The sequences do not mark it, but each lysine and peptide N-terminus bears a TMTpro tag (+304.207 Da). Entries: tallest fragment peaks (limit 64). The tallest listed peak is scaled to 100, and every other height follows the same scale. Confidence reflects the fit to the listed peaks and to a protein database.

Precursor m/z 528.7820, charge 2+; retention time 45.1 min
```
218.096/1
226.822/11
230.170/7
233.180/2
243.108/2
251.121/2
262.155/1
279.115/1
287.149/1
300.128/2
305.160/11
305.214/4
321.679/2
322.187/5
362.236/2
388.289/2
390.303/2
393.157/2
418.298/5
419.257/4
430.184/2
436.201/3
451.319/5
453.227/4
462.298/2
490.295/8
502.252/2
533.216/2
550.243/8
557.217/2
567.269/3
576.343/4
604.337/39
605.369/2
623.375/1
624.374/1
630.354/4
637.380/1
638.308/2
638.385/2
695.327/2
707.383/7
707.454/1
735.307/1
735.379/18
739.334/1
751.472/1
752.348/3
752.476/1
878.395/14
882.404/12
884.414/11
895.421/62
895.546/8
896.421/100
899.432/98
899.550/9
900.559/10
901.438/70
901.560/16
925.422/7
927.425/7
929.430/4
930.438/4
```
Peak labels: {"y2-NH3": 305.160, "intact tag": 305.214, "y2": 322.187, "b1": 362.236, "b2": 419.257, "y3-NH3": 436.201, "y3": 453.227, "a3": 462.298, "b3": 490.295, "y4-NH3": 550.243, "y4": 567.269, "a4": 576.343, "b4": 604.337, "y5": 638.308, "y6": 695.327, "a5": 707.383, "b5": 735.379}
What it could be: {"GGANMFR": "99%"}
Calculated mass: 1055.5507 Da | Error: -1.2 ppm | Intensity explained: 20% | Bonds covered: 5 of 6 | Protein: Peptide chain release factor 3 (prfC, Q6ML87) | Neutral mass: 1055.549 Da

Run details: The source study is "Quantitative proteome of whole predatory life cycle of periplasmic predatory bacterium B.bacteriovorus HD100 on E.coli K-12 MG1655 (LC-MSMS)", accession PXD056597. The sample derives from Bdellovibrio bacteriovorus HD100. The sample: strain: HD100 and K-12 MG1655; material: cell pellet; genotype: wild type; medium: Ca/HEPES buffer. The protease used was trypsin. MS/MS acquired on Orbitrap Fusion Lumos.